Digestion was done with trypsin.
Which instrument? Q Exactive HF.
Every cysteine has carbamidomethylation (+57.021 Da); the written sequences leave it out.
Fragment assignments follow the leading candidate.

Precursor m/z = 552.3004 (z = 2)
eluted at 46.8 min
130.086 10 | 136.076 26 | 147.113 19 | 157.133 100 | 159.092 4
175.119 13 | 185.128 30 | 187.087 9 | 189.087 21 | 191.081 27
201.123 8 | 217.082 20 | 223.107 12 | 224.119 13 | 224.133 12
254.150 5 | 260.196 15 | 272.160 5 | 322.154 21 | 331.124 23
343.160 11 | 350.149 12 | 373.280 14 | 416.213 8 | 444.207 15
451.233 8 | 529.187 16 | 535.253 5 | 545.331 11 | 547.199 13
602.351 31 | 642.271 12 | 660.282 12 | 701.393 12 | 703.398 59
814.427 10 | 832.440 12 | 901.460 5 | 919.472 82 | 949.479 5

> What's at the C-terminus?
Lysine, K.

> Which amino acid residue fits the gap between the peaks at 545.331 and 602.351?
The observed gap, 57.020, agrees with the residue mass of glycine (G), 57.021.

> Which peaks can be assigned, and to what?
ion	m/z
y1-NH3	130.086
y1	147.113
a2	157.133
b2	185.128
int(SE-CO)	189.087
int(LS)	201.123
int(SE)	217.082
b3-H2O	254.150
y2	260.196
b3	272.160
int(TGGD)	331.124
int(GGDI)	343.160
y3	373.280
y9-H2O^2	451.233
y5	545.331
y6	602.351
y7	703.398
y8-H2O	814.427
y8	832.440
y9-H2O	901.460
y9	919.472

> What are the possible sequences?
ALSETGGDIIK
Estimated confidence: very strong